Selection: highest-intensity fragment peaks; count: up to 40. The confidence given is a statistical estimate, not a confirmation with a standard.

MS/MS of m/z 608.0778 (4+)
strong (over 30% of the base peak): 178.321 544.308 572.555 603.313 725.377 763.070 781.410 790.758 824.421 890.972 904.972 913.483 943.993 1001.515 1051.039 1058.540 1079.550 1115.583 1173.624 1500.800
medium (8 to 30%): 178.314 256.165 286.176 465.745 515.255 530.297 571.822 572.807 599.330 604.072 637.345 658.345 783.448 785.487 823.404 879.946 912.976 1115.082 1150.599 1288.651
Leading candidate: AALGVDKIDSWDVLM[Oxidation]KPENIAK
Reliability: 90%
Calculated monoisotopic mass: 2428.2672 Da
Precursor error: +6.1 ppm
Share of listed intensity explained: 66%
Bond coverage: 15 of 21
Observed mass: 2428.282 Da
Stretches of unproven order: V5-D6, K7-I8, D9-W11, K16-E18
Explained peaks:
256.165	b3
465.745	z8 2+
530.297	y9 2+
544.308	c6
571.822	z10 2+
572.555	y20 4+
572.807	y20 4+ M+1
637.345	y11 2+
725.377	y19 3+
763.070	y20 3+
781.410	z21 3+
783.448	z7
785.487	c8
823.404	z14 2+
824.421	c15 2+
943.993	z16 2+
1001.515	c18 2+
1051.039	z18 2+
1058.540	c19 2+
1079.550	z19 2+
1115.082	c20 2+
1115.583	c20 2+ M+1
1150.599	c21 2+
1173.624	c11
1288.651	c12
1500.800	c14

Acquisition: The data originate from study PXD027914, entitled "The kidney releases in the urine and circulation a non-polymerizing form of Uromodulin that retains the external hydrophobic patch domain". The study asks whether a non-polymerizing form of uromodulin that keeps the external hydrophobic patch (THP+EHP) exists in urine and serum. Uromodulin was immunoprecipitated from human urine (after removing polymerizing THP) or from serum and digested with trypsin or chymotrypsin to map its C terminus by LC-MS/MS with different fragmentation modes. Conditions of this sample: organism: Homo sapiens; method: Orbitrap Fusion Lumos, trypsin digest, EThcD. Enzyme used for proteolysis: trypsin. The fragments were produced by EThcD.